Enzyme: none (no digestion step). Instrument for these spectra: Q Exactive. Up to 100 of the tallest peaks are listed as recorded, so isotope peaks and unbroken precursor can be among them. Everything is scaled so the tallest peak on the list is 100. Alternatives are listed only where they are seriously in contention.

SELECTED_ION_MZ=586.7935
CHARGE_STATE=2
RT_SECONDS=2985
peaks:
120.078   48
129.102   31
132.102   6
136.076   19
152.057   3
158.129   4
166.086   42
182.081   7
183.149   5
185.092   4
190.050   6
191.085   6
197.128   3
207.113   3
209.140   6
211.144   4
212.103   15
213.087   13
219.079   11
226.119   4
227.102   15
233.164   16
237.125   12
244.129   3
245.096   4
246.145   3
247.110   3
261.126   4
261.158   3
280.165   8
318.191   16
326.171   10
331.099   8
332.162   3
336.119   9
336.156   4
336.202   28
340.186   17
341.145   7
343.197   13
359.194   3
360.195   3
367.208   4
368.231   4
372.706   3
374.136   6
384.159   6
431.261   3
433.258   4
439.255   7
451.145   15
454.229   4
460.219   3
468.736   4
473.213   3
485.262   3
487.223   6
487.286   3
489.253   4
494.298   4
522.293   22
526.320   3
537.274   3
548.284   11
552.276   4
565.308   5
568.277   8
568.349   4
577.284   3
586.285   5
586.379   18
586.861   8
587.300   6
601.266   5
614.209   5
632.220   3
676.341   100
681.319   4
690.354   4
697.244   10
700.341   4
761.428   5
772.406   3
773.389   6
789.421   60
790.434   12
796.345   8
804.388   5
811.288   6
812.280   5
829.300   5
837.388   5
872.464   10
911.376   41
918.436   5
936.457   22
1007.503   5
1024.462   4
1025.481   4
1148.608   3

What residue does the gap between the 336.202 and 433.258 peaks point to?
The interval measures 97.056 and matches proline (P), residue mass 97.053.

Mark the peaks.
166.086 [y1 +F]; 237.125 [y2 +A]; 384.159 [y3 +M(ox)]; 837.388 [y7]; 336.202 [b3 +HVV]; 433.258 [b4 +P]; 548.284 [b5 +D]; 676.341 [b6 +Q]; 789.421 [b7 +L]; 936.457 [b8 +M(ox)]; 468.736 [b8 2+]; 1007.503 [b9 +A]; 773.389 [y7-CH4SO]; 318.191 [b3-H2O]; 772.406 [b7-NH3]; 872.464 [b8-CH4SO]; 918.436 [b8-H2O]; 460.219 [b8-NH3 2+]; 209.140 [a2]; 761.428 [a7]; 185.092 [internal PD-CO]; 191.085 [internal M(ox)A-CO]; 197.128 [internal VP]; 213.087 [internal PD]; 219.079 [internal M(ox)A]; 261.126 [internal LM(ox)]; 332.162 [internal LM(ox)A]; 341.145 [internal PDQ]; 454.229 [internal PDQL]; 601.266 [internal PDQLM(ox)]; 120.078 [imm. F]

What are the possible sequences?
HVVPDQLM(ox)AF
Confidence: near certain

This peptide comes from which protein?
Macrophage migration inhibitory factor (MIF, P14174), residues 41 to 50.